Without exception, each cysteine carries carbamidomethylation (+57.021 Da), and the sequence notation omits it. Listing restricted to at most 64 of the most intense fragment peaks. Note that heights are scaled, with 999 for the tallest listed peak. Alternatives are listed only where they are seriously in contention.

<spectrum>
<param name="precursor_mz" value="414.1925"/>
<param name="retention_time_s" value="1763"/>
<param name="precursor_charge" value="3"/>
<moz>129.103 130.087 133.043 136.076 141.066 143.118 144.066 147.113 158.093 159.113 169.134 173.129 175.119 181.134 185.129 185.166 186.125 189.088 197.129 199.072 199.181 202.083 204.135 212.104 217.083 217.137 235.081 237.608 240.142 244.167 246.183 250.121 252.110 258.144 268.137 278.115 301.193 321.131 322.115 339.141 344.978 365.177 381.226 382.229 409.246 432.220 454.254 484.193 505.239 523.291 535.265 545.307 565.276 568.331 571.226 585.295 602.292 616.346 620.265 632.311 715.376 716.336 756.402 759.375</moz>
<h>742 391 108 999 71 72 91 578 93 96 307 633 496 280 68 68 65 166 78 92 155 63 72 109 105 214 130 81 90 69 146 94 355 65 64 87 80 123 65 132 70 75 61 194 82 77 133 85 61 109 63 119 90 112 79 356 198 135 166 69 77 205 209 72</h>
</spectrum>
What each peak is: [(129.103, "y1-H2O"), (130.087, "y1-NH3"), (136.076, "imm Y"), (147.113, "y1"), (235.081, "b2-NH3"), (246.183, "y2"), (252.110, "b2"), (321.131, "b3-H2O"), (322.115, "b3-NH3"), (339.141, "b3"), (409.246, "y3"), (484.193, "b4-H2O"), (523.291, "y4"), (571.226, "b5-H2O")]
Rank 1: NHSYSENYVK
P(correct): 0.99
Alternatives: none close
Modifications: none; Chemical formula: C54H77N15O19; Theoretical neutral mass: 1239.5520 Da; Mass error: +2.9 ppm; Bond coverage: 6 of 9; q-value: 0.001; Source protein: TGF-beta family profile domain-containing protein (A0A8R1WLT1); Organism: Bombyx mori

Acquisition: Organism: Bombyx mori. Recorded for this sample: material: whole animal; time: pupa, day 3 post-pupation; stage: pupa. Proteins were subjected to digestion with trypsin. Mass spectrometer: Orbitrap Exploris 480. Fragmentation method: HCD.